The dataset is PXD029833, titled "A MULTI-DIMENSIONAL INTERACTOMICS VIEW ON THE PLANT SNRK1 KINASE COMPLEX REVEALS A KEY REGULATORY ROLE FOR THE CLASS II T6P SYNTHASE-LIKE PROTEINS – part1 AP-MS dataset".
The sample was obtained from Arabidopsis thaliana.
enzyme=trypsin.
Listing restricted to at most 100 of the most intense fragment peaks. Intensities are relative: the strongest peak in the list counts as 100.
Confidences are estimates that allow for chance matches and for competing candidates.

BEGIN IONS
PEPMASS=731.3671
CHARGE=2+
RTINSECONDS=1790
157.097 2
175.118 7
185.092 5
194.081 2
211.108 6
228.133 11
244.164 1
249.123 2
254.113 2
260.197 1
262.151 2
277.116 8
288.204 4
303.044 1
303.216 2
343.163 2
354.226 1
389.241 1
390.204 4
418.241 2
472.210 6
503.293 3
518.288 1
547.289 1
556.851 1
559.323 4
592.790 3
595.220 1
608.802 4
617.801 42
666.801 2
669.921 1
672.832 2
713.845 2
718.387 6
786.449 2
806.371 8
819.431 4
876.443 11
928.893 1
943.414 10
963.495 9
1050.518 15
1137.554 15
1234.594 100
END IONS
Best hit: VQPSSSGTSQLQSR - 99%
Modifications: none
Calculated monoisotopic mass: 1460.7219 Da
Error: -1.6 ppm
Share of listed intensity explained: 76%
Order not fixed by the main ion series: V1-Q2, S9-Q10
Assignments: 157.097 PS-28 internal; 175.118 y1; 185.092 PS internal; 211.108 b2-17; 228.133 b2; 262.151 y2; 390.204 y3; 503.293 y4; 608.802 y12-18^2; 617.801 y12^2; 672.832 y13-18^2; 718.387 y6; 819.431 y7; 876.443 y8; 963.495 y9; 1050.518 y10; 1137.554 y11; 1234.594 y12